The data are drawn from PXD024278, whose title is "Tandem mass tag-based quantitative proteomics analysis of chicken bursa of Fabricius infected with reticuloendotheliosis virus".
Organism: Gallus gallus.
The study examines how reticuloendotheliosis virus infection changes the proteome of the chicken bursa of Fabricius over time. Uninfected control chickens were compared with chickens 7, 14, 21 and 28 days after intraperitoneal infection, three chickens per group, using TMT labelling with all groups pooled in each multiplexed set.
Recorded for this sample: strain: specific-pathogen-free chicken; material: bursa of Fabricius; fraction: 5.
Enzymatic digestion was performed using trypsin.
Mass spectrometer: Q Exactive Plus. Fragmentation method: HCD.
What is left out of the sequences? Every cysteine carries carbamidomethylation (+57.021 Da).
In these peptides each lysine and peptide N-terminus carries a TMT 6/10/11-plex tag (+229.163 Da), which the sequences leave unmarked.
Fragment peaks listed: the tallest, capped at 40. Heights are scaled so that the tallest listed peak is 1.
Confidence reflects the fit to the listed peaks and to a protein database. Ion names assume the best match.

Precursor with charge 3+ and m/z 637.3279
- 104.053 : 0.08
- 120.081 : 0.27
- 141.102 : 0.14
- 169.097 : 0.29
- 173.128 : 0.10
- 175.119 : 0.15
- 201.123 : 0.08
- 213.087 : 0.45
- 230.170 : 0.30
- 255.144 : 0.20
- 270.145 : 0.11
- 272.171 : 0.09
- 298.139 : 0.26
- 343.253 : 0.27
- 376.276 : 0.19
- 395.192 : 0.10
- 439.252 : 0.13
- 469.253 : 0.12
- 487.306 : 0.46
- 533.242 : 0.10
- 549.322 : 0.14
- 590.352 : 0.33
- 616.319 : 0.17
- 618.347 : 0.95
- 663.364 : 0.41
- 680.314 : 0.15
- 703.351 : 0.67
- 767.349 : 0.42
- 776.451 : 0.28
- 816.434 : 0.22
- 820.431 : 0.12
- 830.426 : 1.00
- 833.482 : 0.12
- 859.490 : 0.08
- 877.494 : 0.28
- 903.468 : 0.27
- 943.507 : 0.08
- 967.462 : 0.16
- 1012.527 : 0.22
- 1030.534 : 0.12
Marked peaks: y1 +R = 175.119; y2 +P = 272.171; y5 +FM[+15.9949]N = 680.314; y6 +S = 767.349; y8 +SL = 967.462; b1 +L = 343.253; b3 +SG = 487.306; b4 +M = 618.347; b6 +PD = 830.426; b7 +L = 943.507; b8 +S = 1030.534; y2-NH3 = 255.144; y4-CH4SO = 469.253; y5-CH4SO = 616.319; y6-CH4SO = 703.351; y7-CH4SO = 816.434; y8-CH4SO = 903.468; b8-H2O = 1012.527; a4 = 590.352; int(LS-CO) = 173.128; int(LS) = 201.123; int(PD) = 213.087; immonium M = 104.053; immonium F = 120.081; intact tag = 230.170
Putative peptide: LSGMPDLSLSFM[+15.9949]NPR
Reliability: 99%
Modifications: oxidation on M12
Theoretical neutral mass: 1908.9640 Da
Precursor error: -1.1 ppm
Share of listed intensity explained: 73%
Protein: AP-3 complex subunit mu-1 (AP3M1, Q5ZMP7)
Protein's organism: Gallus gallus
Measured neutral mass: 1908.962 Da
Residues whose order the peaks leave open: S2-G3, P5-D6, F11-N13